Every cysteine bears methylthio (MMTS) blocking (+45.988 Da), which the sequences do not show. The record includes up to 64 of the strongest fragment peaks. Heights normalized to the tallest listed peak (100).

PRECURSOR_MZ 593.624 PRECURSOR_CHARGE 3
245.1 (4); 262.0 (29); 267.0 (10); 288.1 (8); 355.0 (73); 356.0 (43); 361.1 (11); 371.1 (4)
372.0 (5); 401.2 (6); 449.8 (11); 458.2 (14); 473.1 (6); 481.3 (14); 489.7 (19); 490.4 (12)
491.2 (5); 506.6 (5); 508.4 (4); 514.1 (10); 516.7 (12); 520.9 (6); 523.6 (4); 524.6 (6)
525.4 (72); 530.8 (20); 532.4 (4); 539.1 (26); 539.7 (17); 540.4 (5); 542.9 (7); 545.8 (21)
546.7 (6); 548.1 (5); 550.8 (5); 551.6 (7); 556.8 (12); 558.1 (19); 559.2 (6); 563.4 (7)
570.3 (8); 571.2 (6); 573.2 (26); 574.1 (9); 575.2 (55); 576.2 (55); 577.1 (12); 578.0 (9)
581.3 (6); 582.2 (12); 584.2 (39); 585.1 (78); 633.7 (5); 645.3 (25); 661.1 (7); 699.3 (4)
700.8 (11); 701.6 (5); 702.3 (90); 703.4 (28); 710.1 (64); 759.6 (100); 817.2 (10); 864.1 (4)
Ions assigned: y2 (288.1), y4 (458.2), y5 (573.2), y6 (702.3), y8²⁺ (449.8), y11²⁺ (645.3), y12²⁺ (710.1), y13²⁺ (759.6), b2 (262.0), b3 (361.1), b8²⁺ (489.7), b9²⁺ (539.1), y12-H2O²⁺ (700.8), y5 isotope (574.1), y6 isotope (703.4)
Sequence: FNVECKNPVEDGILR - confident
Formula: C76H123N21O24S2 | Backbone bonds with an ion: 9 of 14 | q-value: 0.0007 | Protein: Large ribosomal subunit protein eL22 (rpl-22, P52819) | Protein's organism: Caenorhabditis elegans | Precursor neutral mass: 1777.850 Da | Order not shown by the fragments: F1-N2, C5-N7, G12-I13, L14-R15

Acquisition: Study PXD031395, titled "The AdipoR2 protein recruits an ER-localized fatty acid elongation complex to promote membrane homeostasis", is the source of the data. Species in the dataset: Caenorhabditis elegans and Homo sapiens. Digested with trypsin. Which fragmentation method? CID. Fragment masses are of low resolution, good to about 0.5 m/z.